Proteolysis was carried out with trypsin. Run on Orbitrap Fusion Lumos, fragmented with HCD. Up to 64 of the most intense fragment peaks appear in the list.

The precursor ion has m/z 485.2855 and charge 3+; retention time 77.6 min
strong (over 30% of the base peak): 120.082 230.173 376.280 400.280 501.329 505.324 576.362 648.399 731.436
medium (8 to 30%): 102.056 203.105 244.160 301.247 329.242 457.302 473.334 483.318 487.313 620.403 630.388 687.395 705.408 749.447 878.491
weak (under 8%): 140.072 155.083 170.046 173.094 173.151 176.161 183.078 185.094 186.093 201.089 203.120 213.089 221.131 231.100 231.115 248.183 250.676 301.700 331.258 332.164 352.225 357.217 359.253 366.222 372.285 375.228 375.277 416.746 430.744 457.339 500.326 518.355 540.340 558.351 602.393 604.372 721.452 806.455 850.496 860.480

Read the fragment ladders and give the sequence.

The precursor has m/z 485.2855 and charge 3+, which gives a neutral mass of 1452.835 Da.

Take water plus a proton (19.018) as the start and read the y series from the C-terminus:
y1 376.280: +357.262 = K(+229.16)
y2 505.324: +129.044 = E
y3 576.362: +71.038 = A
y4 705.408: +129.046 = E
y5 806.455: +101.047 = T
Gap between the last y ion and the whole peptide (MH+): 647.39 = an open gap

In the b series, reading runs from the N-terminus and begins at a proton (1.007):
b1 329.242: +328.235 = V with the terminal +229.16
b2 400.280: +71.038 = A
b3 501.329: +101.049 = T
b4 648.399: +147.070 = F
b5 749.447: +101.048 = T
b6 878.491: +129.044 = E
Last b ion to MH+ minus water: 557.34 = an open gap

The matched peptide reads (+229.16)-VATFTEAEK(+229.16) and has a calculated mass of 1452.823 Da.

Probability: 99%
Annotated peaks: imm. E (102.056); imm. F (120.082); internal AT-18 (155.083); internal AT (173.094); internal EA-18 (183.078); internal EA (201.089); internal TE-28 (203.105); internal TE-18 (213.089); intact tag (230.173); internal TE (231.100); y2-18(2+) (244.160); a1 (301.247); b1 (329.242); y1-17 (359.253); a2 (372.285); y1 (376.280); b2 (400.280); a3 (473.334); b3-18 (483.318); y2-18 (487.313); b3 (501.329); y2 (505.324); y3-18 (558.351); y3 (576.362); a4 (620.403); b4-18 (630.388); b4 (648.399); y4-18 (687.395); y4 (705.408); a5 (721.452); b5-18 (731.436); b5 (749.447); y5 (806.455); a6 (850.496); b6-18 (860.480); b6 (878.491)